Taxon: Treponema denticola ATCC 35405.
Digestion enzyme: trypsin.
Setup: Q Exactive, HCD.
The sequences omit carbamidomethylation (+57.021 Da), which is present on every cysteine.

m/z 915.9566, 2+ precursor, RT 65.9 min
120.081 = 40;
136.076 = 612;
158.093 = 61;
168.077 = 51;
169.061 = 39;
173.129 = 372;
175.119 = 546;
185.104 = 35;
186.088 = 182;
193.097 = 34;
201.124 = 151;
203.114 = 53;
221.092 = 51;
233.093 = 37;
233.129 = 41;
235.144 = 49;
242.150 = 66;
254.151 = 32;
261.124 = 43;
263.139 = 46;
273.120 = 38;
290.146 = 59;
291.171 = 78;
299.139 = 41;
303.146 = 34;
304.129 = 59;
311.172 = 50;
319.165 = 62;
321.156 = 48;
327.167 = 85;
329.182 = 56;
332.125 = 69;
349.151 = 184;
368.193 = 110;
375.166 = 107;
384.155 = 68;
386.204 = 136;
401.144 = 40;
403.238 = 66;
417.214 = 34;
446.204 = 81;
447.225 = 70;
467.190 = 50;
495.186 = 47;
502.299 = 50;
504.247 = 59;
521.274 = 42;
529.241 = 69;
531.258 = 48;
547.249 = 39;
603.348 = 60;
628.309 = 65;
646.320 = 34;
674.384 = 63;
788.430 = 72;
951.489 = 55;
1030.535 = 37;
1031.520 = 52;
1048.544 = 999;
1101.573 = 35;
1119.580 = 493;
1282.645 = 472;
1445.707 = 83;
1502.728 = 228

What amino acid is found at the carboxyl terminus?
It is arginine (R).

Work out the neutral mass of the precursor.
Using (m/z − 1.00728) × 2, the mass is 1829.899 Da.

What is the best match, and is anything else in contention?
SLQGYYAPYNATVIDR 99%

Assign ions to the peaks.
136.08 -> imm Y, 158.09 -> y1-NH3, 173.13 -> a2, 175.12 -> y1, 186.09 -> internal QG, 193.10 -> internal GY-CO, 201.12 -> b2, 221.09 -> internal GY, 233.13 -> internal PY-CO, 242.15 -> internal LQ, 261.12 -> internal PY, 273.12 -> y2-NH3, 290.15 -> y2, 311.17 -> b3-H2O, 329.18 -> b3, 349.15 -> internal QGY, 368.19 -> b4-H2O, 375.17 -> internal PYN, 384.16 -> internal GYY, 386.20 -> b4, 446.20 -> internal APYN, 502.30 -> y4, 531.26 -> b5-H2O, 547.25 -> internal PYNAT, 603.35 -> y5, 646.32 -> internal PYNATV, 674.38 -> y6, 788.43 -> y7, 951.49 -> y8, 1030.54 -> y9-H2O, 1031.52 -> y9-NH3, 1048.54 -> y9, 1101.57 -> y10-H2O, 1119.58 -> y10, 1282.65 -> y11, 1445.71 -> y12, 1502.73 -> y13

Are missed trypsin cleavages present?
No, none.